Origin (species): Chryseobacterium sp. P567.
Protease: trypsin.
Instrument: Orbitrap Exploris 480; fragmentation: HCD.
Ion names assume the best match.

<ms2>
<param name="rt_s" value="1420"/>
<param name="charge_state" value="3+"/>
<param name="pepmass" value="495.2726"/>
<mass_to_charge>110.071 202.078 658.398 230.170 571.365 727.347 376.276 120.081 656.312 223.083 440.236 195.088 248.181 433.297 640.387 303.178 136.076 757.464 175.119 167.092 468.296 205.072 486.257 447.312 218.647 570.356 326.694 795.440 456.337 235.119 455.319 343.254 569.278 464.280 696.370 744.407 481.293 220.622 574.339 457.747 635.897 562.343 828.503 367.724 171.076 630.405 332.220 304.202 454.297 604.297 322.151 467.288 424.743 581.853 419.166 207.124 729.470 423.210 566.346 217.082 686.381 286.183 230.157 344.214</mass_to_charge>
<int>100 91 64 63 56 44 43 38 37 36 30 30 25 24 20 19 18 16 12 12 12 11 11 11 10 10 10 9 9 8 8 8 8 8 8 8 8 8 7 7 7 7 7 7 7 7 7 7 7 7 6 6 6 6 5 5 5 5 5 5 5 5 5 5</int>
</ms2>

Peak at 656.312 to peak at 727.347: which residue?
That is a gap of 71.035, so it matches alanine (A) (residue mass 71.037).

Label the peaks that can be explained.
175.119,y1 +R
303.178,y3 +GA
440.236,y4 +H
220.622,y4^2+
569.278,y5 +E
656.312,y6 +S
727.347,y7 +A
343.254,b1 +[+229.1629]-I
456.337,b2 +L
571.365,b3 +D
658.398,b4 +S
757.464,b5 +V
828.503,b6 +A
423.210,y4-NH3
640.387,b4-H2O
630.405,a4
729.470,a5
167.092,HG-CO internal
195.088,HG internal
217.082,SE internal
110.071,H immonium
230.170,intact tag

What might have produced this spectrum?
[+229.1629]-ILDSVASEHGAR
P(correct): 99%
Other candidates: -

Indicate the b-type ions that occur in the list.
b1, b2, b3, b4, b5 and b6.

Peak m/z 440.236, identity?
m/z 440.236 is labelled y4, which refers to the last 4 residues (HGAR), charge 1+.